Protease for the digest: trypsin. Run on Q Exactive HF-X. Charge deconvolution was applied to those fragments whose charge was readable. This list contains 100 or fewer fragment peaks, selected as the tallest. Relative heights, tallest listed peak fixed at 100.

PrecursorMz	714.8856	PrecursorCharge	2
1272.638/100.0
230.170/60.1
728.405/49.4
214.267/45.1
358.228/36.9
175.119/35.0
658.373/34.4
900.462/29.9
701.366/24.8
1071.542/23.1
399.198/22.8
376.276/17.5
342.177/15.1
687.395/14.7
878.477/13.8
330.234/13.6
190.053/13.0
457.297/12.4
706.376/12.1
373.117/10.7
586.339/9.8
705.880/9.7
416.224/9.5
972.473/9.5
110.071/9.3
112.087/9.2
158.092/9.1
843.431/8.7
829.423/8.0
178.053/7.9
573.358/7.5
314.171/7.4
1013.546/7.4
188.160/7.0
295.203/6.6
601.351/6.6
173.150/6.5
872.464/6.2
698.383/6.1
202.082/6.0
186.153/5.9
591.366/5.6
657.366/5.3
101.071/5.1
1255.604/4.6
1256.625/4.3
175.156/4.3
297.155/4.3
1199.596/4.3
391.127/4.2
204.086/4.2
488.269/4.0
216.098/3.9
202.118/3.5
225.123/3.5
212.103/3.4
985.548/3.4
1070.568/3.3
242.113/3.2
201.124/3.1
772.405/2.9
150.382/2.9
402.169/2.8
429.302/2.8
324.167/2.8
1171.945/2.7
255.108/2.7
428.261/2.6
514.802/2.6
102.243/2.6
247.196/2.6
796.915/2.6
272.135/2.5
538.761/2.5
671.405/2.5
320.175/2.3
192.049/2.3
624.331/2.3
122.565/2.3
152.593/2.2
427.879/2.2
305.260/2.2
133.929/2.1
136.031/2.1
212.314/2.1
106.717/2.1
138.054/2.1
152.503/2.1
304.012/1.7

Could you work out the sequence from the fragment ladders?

Given a precursor m/z of 714.8856 and a charge of 2+, the neutral mass equals 1427.757 Da.

y series, C-terminal end first, starting from the mass of water plus a proton (19.018):
y1 175.119: +156.101 = R
y(n) 416.224: +241.105 = a stretch that the mass alone does not identify
y(n) 657.366: +241.142 = tentatively L/I + Q, order unknown
y(n) 728.405: +71.039 = A
y(n) 843.431: +115.026 = possibly D
y(n) 972.473: +129.042 = E
y(n) 1071.542: +99.069 = V
Step from the final y ion to the whole peptide (MH+): 357.22 = Q with the terminal +229.16

Series: b; read from: N-terminus; start: a proton (1.007):
b1 358.228: +357.221 = Q with the terminal +229.16
b2 457.297: +99.069 = V
b3 586.339: +129.042 = E
b4 701.366: +115.027 = possibly D
b5 772.405: +71.039 = A
b6 829.423: +57.018 = G
b7 900.462: +71.039 = A
b8 1013.546: +113.084 = L/I
b9 1070.568: +57.022 = G
How far from the last b ion to MH+ minus water? 340.19 = a stretch that the mass alone does not identify

Between the cleavages of b 1070.568 and y 175.119, by the precursor mass: 184.08 = tentatively P + S, order unknown

What the steps support is (tmt)-QVE<gap 115.027>AGALG<gap 184.08>R; they leave the rest open. Read L as L or I.

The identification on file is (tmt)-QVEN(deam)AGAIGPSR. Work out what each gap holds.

N(deam) weighs 115.027, for the gap of 115.027.
PS weighs 184.085, for the gap of 184.08.
Peptide mass: 1427.757 Da (calculated).

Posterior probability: 0.99
Fragment annotation:
| m/z | ion |
|---|---|
| 230.170 | whole tag |
| 728.405 | y8 |
| 358.228 | b1 |
| 175.119 | y1 |
| 900.462 | b7 |
| 701.366 | b4 |
| 1071.542 | y11 |
| 399.198 | y4-NH3 |
| 342.177 | y3-NH3 |
| 330.234 | a1 |
| 457.297 | b2 |
| 706.376 | precursor-NH3^2+ |
| 586.339 | b3 |
| 705.880 | precursor-H2O^2+ |
| 416.224 | y4 |
| 972.473 | y10 |
| 112.087 | imm. R-NH3 |
| 158.092 | y1-NH3 |
| 843.431 | y9 |
| 829.423 | b6 |
| 1013.546 | b8 |
| 872.464 | a7 |
| 657.366 | y7 |
| 101.071 | imm. Q |
| 985.548 | a8 |
| 1070.568 | b9 |
| 242.113 | int. GPS |
| 772.405 | b5 |
| 429.302 | a2 |